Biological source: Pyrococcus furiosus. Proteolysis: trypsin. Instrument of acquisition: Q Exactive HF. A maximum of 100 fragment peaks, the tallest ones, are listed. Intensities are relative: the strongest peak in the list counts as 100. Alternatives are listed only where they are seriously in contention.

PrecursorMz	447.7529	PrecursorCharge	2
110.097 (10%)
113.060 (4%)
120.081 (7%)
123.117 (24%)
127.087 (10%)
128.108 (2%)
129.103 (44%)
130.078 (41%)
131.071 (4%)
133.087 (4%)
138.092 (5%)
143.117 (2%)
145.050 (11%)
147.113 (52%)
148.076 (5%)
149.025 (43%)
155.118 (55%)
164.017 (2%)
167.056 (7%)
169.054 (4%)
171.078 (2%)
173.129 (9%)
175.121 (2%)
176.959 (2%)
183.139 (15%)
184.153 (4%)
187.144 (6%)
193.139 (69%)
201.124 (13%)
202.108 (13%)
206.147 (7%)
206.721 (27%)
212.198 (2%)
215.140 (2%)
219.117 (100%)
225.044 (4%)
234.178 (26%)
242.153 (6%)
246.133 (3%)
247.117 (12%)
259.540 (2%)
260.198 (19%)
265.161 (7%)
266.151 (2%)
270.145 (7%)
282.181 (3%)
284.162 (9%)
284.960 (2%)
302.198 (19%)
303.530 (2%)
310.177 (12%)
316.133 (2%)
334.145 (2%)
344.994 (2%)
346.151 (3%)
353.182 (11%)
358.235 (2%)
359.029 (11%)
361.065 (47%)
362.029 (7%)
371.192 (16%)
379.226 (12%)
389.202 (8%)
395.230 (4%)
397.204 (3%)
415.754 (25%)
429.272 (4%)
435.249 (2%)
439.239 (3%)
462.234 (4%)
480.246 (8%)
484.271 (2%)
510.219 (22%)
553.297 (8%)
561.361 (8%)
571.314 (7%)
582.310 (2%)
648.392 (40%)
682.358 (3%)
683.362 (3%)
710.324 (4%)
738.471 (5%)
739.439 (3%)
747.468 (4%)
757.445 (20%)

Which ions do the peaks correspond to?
{"147.113": "y1 +K", "260.198": "y2 +I", "561.361": "y5 +LST", "648.392": "y6 +S", "747.468": "y7 +V", "334.145": "b3 +M[Oxidation]VS", "129.103": "y1-H2O", "270.145": "b3-CH4SO", "316.133": "b3-H2O", "571.314": "b6-CH4SO", "219.117": "a2", "415.754": "prec-CH4SO²⁺", "439.239": "prec-NH3²⁺", "389.202": "internal-SLST"}

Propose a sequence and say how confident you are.
1. M[Oxidation]VSLSTIK	confident

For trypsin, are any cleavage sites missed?
It has none.

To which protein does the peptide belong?
DNA-directed RNA polymerase subunit Rpo1C (rpo1C, Q8U0M5), residues 1 to 8.